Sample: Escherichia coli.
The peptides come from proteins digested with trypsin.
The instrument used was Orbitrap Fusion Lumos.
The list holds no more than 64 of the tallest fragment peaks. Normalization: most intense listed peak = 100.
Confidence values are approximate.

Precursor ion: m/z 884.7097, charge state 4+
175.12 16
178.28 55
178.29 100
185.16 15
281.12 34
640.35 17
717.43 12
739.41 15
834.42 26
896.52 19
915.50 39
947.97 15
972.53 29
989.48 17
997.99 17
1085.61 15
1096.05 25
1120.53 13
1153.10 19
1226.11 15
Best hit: VFIEHNDNFRLPANPETPVIM[Oxidation]IGPGTGIAPFR
Match probability: 60%
Runners-up: none of these (confidence 40%)
Measured neutral mass: 3534.810 Da
Interpreted peaks:
175.12 16 y1
178.28 55 ?
178.29 100 ?
185.16 15 ?
281.12 34 ?
640.35 17 ?
717.43 12 ?
739.41 15 ?
834.42 26 b14(2+)
896.52 19 ?
915.50 39 y9
947.97 15 ?
972.53 29 y10
989.48 17 b17-17(2+)
997.99 17 b17(2+)
1085.61 15 y11
1096.05 25 b19(2+)
1120.53 13 ?
1153.10 19 ?
1226.11 15 b21(2+)